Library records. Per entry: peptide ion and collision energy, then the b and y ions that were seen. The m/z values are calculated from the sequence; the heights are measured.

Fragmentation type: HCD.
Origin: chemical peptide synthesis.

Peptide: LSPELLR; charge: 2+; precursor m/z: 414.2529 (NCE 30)
314.195=1.00 "y5++"
627.382=0.60 "y5"
530.330=0.27 "y4"
401.287=0.21 "y3"
201.123=0.15 "b2"
714.414=0.11 "y6"
175.119=0.06 "y1"
357.711=0.05 "y6++"
288.203=0.04 "y2"

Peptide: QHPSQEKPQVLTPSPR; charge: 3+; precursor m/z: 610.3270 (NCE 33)
782.428=1.00 "y14++"
994.568=0.37 "y9"
557.304=0.18 "y5"
456.257=0.18 "y4"
670.388=0.17 "y6"
266.125=0.15 "b2"
733.902=0.11 "y13++"
769.457=0.10 "y7"
497.788=0.10 "y9++"
561.835=0.05 "y10++"
897.515=0.03 "y8"
1122.663=0.03 "y10"
175.119=0.03 "y1"
626.356=0.02 "y11++"
1251.706=0.02 "y11"
359.204=0.02 "y3"
272.172=0.02 "y2"
228.632=0.01 "y4++"
707.311=0.01 "b6"
578.268=0.01 "b5"
466.733=0.01 "b8++"
279.156=0.01 "y5++"
580.296=0.01 "b10++"
363.178=0.01 "b3"
450.210=0.01 "b4"
779.405=0.01 "b14++"
850.958=0.01 "y15++"

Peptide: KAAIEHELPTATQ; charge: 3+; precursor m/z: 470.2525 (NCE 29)
147.076=1.00 "y1"
545.798=0.14 "b10++"
581.317=0.12 "b11++"
248.124=0.12 "y2"
892.489=0.11 "b8"
631.841=0.09 "b12++"
446.748=0.09 "b8++"
390.206=0.08 "b7++"
779.405=0.05 "b7"
495.274=0.03 "b9++"

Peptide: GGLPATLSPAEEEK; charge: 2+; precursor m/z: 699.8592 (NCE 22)
586.296=1.00 "y11++"
789.362=0.14 "y7"
1171.584=0.08 "y11"
702.330=0.07 "y6"
1003.494=0.07 "y9"
902.447=0.06 "y8"
610.356=0.05 "b7"
642.838=0.04 "y12++"
1074.531=0.03 "y10"
497.272=0.03 "b6"
396.224=0.03 "b5"
228.134=0.03 "b3"
697.388=0.02 "b8"
325.187=0.01 "b4"
276.155=0.01 "y2"
405.198=0.01 "y3"
147.113=0.01 "y1"
994.520=0.01 "b11"
534.241=0.01 "y4"
1123.563=0.01 "b12"
1252.606=0.01 "b13"
605.278=0.01 "y5"
671.348=0.01 "y13++"
502.251=0.01 "y9++"

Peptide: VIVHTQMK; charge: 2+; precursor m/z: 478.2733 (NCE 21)
372.197=1.00 "y6++"
743.387=0.96 "y6"
213.160=0.62 "b2"
644.318=0.46 "y5"
428.739=0.28 "y7++"
507.260=0.21 "y4"
312.228=0.11 "b3"
322.663=0.09 "y5++"
449.287=0.09 "b4"
809.434=0.07 "b7"
147.113=0.07 "y1"
856.471=0.05 "y7"
678.393=0.05 "b6"
278.153=0.04 "y2"
406.212=0.03 "y3"
550.335=0.02 "b5"

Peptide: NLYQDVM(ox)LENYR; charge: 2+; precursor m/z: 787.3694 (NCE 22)
673.806=1.00 "y10++"
1183.541=0.69 "y9"
1055.483=0.56 "y8"
1346.604=0.51 "y10"
391.198=0.46 "b3"
228.134=0.45 "b2"
841.387=0.38 "y6"
452.225=0.23 "y3"
940.456=0.22 "y7"
694.352=0.21 "y5"
581.268=0.20 "y4"
733.352=0.12 "b6"
634.283=0.10 "b5"
519.256=0.10 "b4"
338.182=0.09 "y2"
730.348=0.09 "y11++"
592.274=0.08 "y9++"
1122.514=0.07 "b9"
880.387=0.07 "b7"
175.119=0.06 "y1"
993.471=0.05 "b8"
1399.620=0.03 "b11"
1236.557=0.02 "b10"
528.245=0.01 "y8++"

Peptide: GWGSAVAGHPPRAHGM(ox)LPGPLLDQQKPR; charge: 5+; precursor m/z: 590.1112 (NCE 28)
244.108=1.00 "b2"
708.721=0.88 "y19+++"
771.411=0.47 "y6"
624.857=0.46 "y11++"
773.415=0.35 "y21+++"
797.094=0.31 "y22+++"
656.384=0.29 "y5"
272.172=0.27 "y2"
884.495=0.25 "y7"
754.408=0.23 "y20+++"
528.325=0.20 "y4"
386.209=0.19 "y6++"
547.819=0.17 "y9++"
400.267=0.13 "y3"
1062.578=0.10 "y19++"
442.751=0.10 "y7++"
1248.706=0.10 "y11"
576.330=0.10 "y10++"
328.696=0.08 "y5++"
175.119=0.07 "y1"
587.299=0.07 "b12++"
459.199=0.06 "b5"
301.130=0.06 "b3"
997.579=0.05 "y8"
1151.653=0.05 "y10"
830.117=0.05 "y23+++"
681.399=0.05 "y12++"
676.370=0.05 "y18+++"
416.907=0.04 "y11+++"
388.162=0.04 "b4"

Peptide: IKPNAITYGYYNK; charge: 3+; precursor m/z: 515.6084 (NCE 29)
644.304=1.00 "y5"
908.415=0.70 "y7"
807.367=0.52 "y6"
524.319=0.39 "b5"
424.219=0.32 "y3"
261.156=0.22 "y2"
587.282=0.19 "y4"
738.451=0.16 "b7"
716.367=0.15 "y12++"
404.187=0.14 "y6++"
637.403=0.12 "b6"
242.186=0.07 "b2"
369.729=0.05 "b7++"
147.113=0.04 "y1"
454.711=0.03 "y7++"
294.145=0.03 "y4++"
958.536=0.03 "b9"
1021.499=0.02 "y8"
1092.536=0.02 "y9"
1206.579=0.02 "y10"
319.205=0.02 "b6++"
322.656=0.01 "y5++"
453.282=0.01 "b4"
1121.599=0.01 "b10"

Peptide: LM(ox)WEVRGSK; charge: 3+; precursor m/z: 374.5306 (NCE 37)
675.378=1.00 "y6"
546.336=0.64 "y5"
147.113=0.27 "y1"
861.458=0.17 "y7"
291.166=0.16 "y3"
447.267=0.13 "y4"
273.672=0.09 "y5++"
261.127=0.07 "b2"
234.145=0.05 "y2"
338.193=0.05 "y6++"
431.233=0.05 "y7++"

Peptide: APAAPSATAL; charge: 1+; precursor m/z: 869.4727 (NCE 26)
559.309=1.00 "y6"
738.378=0.27 "b9"
566.293=0.23 "b7"
667.341=0.23 "b8"
630.346=0.22 "y7"
311.171=0.16 "b4"
495.256=0.10 "b6"
240.134=0.09 "b3"
798.436=0.08 "y9"
408.224=0.04 "b5"
169.097=0.03 "b2"
701.383=0.02 "y8"
375.224=0.01 "y4"
304.187=0.01 "y3"
462.256=0.01 "y5"
203.139=0.01 "y2"